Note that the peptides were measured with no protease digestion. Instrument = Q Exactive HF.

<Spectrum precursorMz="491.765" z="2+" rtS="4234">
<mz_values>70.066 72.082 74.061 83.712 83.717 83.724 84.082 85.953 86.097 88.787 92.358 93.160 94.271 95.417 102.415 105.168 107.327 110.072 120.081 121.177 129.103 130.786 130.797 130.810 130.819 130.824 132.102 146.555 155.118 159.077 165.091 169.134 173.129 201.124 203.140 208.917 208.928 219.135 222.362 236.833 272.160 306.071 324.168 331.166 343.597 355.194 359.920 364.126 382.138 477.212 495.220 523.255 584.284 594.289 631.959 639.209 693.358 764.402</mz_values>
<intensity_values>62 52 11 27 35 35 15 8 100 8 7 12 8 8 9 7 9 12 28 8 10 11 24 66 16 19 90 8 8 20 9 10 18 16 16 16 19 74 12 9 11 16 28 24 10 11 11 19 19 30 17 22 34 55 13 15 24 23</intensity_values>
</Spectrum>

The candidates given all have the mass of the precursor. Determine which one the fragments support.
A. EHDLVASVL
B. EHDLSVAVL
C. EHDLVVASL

Choice C (EHDLVVASL).

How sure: 99%
Assignments: 86.097: Imm-L/I, 132.102: y1, 219.135: y2, 594.289: b5, 72.082: Imm-V, 477.212: b4-H2O, 693.358: b6, 764.402: b7, 159.077: int(AS), 382.138: b3, 364.126: b3-H2O, 495.220: b4, 201.124: y2-H2O, 110.072: Imm-H, 272.160: y3-H2O